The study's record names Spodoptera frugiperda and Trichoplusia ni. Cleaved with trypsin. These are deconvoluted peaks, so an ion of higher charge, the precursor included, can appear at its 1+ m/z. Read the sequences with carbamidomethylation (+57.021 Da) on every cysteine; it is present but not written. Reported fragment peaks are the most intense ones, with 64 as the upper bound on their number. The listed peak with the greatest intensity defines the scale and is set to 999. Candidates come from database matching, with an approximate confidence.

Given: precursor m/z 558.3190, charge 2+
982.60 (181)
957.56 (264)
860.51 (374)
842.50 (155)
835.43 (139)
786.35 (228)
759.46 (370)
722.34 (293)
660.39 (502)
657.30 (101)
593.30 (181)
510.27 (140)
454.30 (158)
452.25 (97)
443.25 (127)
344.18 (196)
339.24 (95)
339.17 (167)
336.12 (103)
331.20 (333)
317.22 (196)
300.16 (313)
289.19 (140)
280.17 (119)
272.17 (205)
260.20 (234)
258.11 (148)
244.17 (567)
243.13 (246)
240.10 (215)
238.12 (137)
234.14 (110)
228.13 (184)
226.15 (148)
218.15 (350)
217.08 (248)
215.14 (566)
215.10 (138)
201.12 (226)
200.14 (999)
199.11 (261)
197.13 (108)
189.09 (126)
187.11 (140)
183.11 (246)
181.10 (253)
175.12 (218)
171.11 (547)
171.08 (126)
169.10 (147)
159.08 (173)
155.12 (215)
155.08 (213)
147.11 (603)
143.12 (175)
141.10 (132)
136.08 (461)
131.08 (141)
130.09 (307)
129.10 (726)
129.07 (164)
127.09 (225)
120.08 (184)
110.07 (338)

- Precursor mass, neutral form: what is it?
  The expression (m/z − 1.00728) × 2 evaluates to 1114.623 Da.

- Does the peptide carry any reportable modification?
  The answer is no.

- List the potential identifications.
  1. TGPTVTLEVAK | almost certain

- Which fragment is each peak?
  {"y2-H2O": 200.14, "y1-H2O": 129.10, "y1": 147.11, "y6": 660.39, "y8": 860.51, "y7": 759.46, "y2": 218.15, "internal-EVA": 300.16, "y1-NH3": 130.09, "y9": 957.56, "y2-NH3": 201.12, "y3": 317.22, "internal-TLE": 344.18, "a3": 228.13, "b2": 159.08, "b4-H2O": 339.17, "y8-H2O": 842.50, "a2": 131.08, "b3-H2O": 238.12, "internal-VTLE": 443.25}

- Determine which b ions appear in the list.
  b2.

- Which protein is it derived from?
  Uncharacterized protein LOC118261877 (LOC118261877, A0A9R0E1E9, Spodoptera frugiperda), residues 1128 to 1138 (not unique: other genes encoding it, 2).

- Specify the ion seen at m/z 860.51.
  The signal at m/z 860.51 is annotated y8: the last 8 residues (TVTLEVAK), charge 1+.